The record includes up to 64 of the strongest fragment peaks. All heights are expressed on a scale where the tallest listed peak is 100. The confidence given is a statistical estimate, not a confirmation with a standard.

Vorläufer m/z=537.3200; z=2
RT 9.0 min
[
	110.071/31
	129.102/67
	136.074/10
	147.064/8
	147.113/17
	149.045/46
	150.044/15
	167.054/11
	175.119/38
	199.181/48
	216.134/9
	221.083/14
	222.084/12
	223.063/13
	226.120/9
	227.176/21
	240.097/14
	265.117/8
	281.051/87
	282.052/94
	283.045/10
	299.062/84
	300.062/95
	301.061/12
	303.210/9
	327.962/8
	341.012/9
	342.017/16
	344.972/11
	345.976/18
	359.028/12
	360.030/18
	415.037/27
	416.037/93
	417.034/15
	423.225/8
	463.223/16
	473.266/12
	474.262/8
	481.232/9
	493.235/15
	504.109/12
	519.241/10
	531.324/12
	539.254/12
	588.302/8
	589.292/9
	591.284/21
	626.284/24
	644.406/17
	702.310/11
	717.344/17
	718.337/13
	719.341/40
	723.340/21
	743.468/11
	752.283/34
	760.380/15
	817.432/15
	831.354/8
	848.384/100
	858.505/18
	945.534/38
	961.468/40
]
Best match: KSDVILDRK (0.90)
Modifications: none; Elemental formula: C46H84N14O15; Theoretical neutral mass: 1072.6241 Da; Explained intensity: 13%; Cleavages seen: 7 of 8; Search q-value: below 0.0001; Organism: Bos taurus; Observed mass: 1072.625 Da; Residues whose order the peaks leave open: L6-D7
Fragment matches:
129.102 y1-H2O
945.534 y8
858.505 y7
644.406 y5
147.113 y1
531.324 y4
473.266 y8²⁺
743.468 y6
216.134 b2
303.210 y2
Probably mixed in: DRDYSDHPSGGSYR/3 at m/z 537.90, with y1 175.119, y5 539.254, y6 626.284, y7 723.340, b6 752.283

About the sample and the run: Species: Bos taurus. Sample details: strain: Holstein; material: rumen epithelium. Peptides were produced with trypsin as the protease. MS instrument: Q Exactive HF | fragmentation: HCD.